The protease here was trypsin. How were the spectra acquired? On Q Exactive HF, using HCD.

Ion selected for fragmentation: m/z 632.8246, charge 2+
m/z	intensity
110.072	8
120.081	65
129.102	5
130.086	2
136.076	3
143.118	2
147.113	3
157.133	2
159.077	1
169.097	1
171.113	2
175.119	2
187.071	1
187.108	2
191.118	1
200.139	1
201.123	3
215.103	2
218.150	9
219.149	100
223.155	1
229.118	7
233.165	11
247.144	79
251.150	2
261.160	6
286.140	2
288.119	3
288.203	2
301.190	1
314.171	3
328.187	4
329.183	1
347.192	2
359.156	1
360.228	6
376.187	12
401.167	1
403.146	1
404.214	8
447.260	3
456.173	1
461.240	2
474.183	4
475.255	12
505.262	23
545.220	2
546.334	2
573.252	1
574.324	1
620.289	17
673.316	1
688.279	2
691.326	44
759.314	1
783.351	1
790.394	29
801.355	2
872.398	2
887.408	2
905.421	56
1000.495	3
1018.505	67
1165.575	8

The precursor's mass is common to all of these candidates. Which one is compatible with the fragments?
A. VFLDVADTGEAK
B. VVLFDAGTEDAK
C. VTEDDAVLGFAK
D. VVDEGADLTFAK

A, that is, VFLDVADTGEAK.

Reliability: 99%
Ions assigned: 120.08 is imm(F) | 129.10 is y1-H2O | 130.09 is y1-NH3 | 143.12 is internal-VA-CO | 147.11 is y1 | 159.08 is internal-TG | 171.11 is internal-VA | 187.07 is internal-AD | 187.11 is internal-DV-CO | 200.14 is y2-H2O | 201.12 is y2-NH3 | 215.10 is internal-DV | 218.15 is y2 | 219.15 is a2 | 229.12 is internal-LD | 233.17 is internal-FL-CO | 247.14 is b2 | 261.16 is internal-FL | 286.14 is internal-DVA | 288.12 is internal-ADT | 328.19 is internal-LDV | 329.18 is y3-H2O | 347.19 is y3 | 359.16 is internal-TGEA | 360.23 is b3 | 376.19 is internal-FLD | 401.17 is internal-DVAD | 403.15 is internal-DTGE | 404.21 is y4 | 447.26 is a4 | 475.26 is b4 | 505.26 is y5 | 574.32 is b5 | 620.29 is y6 | 673.32 is y7-H2O | 691.33 is y7 | 790.39 is y8 | 887.41 is y9-H2O | 905.42 is y9 | 1000.50 is y10-H2O | 1018.51 is y10 | 1165.58 is y11